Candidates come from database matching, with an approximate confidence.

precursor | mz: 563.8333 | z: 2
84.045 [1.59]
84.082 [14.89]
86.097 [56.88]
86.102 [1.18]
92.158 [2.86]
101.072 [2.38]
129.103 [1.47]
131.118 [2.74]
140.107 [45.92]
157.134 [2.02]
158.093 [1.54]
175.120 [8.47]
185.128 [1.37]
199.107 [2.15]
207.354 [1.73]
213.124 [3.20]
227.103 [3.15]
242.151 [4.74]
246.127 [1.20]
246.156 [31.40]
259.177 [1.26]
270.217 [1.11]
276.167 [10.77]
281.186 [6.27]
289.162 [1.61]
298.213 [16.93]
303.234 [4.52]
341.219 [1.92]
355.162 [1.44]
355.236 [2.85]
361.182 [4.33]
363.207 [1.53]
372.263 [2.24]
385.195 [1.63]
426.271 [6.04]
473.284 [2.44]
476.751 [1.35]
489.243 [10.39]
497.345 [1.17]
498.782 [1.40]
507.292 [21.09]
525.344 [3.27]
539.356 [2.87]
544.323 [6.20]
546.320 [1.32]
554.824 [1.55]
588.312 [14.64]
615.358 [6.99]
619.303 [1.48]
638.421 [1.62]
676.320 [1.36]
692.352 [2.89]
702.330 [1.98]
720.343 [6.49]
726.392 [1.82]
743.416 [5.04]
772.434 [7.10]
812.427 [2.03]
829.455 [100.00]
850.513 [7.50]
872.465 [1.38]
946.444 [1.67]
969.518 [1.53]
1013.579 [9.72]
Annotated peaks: 84.045 immonium Q-NH3, 86.097 immonium L/I, 101.072 immonium Q, 158.093 y1-NH3, 175.120 y1, 242.151 int(K[+56.0262]G), 246.156 y2, 270.217 a2, 281.186 b2-NH3, 298.213 b2, 341.219 int(GK[+56.0262]V), 355.236 b3, 361.182 y3, 426.271 int(K[+56.0262]GK[+56.0262]), 489.243 y4, 498.782 y8-NH3 2+, 507.292 y8 2+, 525.344 int(K[+56.0262]GK[+56.0262]V), 539.356 b4, 554.824 prec-H2O 2+, 588.312 y5, 638.421 b5, 772.434 y6, 812.427 y7-NH3, 829.455 y7, 1013.579 y8
Candidate: IK[+56.0262]GK[+56.0262]VQDAR
Match confidence: 90%
Other contenders: none close
Mods: propionylation on K2 and propionylation on K4
Intensity explained: 67%
Protein's organism: Homo sapiens
Measured neutral mass: 1125.652 Da
Stretches of unproven order: none

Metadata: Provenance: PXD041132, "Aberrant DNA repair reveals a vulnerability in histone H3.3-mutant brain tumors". organism=Homo sapiens. Peptides were generated by digestion with trypsin. Acquisition details: instrument Q Exactive HF, fragmentation HCD.